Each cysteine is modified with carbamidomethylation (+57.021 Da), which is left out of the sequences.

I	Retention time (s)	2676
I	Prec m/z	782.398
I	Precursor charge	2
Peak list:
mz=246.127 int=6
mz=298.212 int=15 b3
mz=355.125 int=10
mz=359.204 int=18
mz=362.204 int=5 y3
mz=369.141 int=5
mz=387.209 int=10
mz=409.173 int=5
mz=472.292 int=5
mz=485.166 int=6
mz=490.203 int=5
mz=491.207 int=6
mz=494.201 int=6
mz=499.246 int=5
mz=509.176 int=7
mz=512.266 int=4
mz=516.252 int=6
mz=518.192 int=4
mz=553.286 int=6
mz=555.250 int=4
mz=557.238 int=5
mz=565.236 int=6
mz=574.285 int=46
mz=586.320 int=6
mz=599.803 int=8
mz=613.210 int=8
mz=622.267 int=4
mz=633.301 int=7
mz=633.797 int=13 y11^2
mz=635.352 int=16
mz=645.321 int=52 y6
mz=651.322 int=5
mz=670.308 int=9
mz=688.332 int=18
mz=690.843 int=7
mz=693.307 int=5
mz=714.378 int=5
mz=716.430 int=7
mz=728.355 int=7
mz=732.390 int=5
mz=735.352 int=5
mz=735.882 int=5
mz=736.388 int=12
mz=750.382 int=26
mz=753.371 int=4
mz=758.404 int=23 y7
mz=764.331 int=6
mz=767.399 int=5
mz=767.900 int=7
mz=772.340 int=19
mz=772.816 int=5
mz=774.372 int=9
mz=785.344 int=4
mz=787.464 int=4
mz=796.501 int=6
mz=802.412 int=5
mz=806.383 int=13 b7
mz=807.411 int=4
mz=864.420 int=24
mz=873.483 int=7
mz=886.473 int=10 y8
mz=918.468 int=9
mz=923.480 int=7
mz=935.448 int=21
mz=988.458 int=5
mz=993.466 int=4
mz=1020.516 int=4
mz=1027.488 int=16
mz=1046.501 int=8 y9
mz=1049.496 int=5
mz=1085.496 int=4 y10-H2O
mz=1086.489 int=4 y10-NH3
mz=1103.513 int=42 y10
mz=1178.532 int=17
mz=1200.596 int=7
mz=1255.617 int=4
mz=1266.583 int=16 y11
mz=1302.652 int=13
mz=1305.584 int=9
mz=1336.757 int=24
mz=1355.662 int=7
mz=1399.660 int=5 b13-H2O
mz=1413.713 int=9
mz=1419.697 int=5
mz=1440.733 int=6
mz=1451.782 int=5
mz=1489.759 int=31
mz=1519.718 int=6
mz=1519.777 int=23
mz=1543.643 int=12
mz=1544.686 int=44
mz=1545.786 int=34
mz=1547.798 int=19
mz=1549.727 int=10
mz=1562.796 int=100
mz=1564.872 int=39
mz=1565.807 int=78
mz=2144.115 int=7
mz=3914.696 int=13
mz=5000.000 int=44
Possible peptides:
* ALLYGCQIGPESQK [secure, 99%]
Modified residues: only the fixed ones; Chemical formula: C68H110N18O22S; Explained intensity: 16%; Cleavages seen: 7 of 13; Neutral mass: 1562.781 Da; Order taken from the database: A1-L3, G9-E11, S12-K14
Likely co-fragmented peptide: QQDYYNDYLPSR, charge 2, m/z 781.35; its peaks: 359.204: y3 | 472.292: y4 | 635.352: y5 | 750.382: y6 | 864.420: y7 | 1027.488: y8 | 1305.584: y10

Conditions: Sample from Adineta vaga. Enzyme: trypsin. Source instrument: timsTOF Pro.